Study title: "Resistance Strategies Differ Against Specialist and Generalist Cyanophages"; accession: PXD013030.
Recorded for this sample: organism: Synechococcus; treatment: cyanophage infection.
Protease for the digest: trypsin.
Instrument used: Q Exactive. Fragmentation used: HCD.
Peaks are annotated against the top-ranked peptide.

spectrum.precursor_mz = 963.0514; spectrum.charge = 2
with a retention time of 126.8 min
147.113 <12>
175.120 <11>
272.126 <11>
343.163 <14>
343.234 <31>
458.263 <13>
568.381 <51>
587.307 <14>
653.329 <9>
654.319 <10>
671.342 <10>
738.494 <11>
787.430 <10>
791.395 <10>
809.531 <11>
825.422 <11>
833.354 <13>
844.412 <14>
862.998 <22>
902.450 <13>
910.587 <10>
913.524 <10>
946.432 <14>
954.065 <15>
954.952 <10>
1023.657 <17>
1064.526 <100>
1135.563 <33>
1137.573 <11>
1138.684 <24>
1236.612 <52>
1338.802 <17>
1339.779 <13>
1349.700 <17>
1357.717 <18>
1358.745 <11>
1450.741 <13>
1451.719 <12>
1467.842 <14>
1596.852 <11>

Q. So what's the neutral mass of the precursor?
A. 1924.088 Da, which is the difference m/z − 1.00728 multiplied by 2.

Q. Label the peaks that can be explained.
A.
  147.113 y1 +K
  343.234 y3 +PV
  568.381 y5 +PK
  738.494 y7 +GI
  809.531 y8 +A
  910.587 y9 +T
  1023.657 y10 +L
  1138.684 y11 +D
  1338.802 y13 +SI
  1467.842 y14 +E
  862.998 y16^2+ +KE
  913.524 y17^2+ +T
  458.263 b4
  587.307 b5 +E
  787.430 b7 +SI
  902.450 b8 +D
  1357.717 b13
  954.065 precursor-H2O^2+

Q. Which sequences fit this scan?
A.
* VTKEESIDLTAGIPKPVK | 0.99

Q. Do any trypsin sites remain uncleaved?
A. Missed after K3; count 1.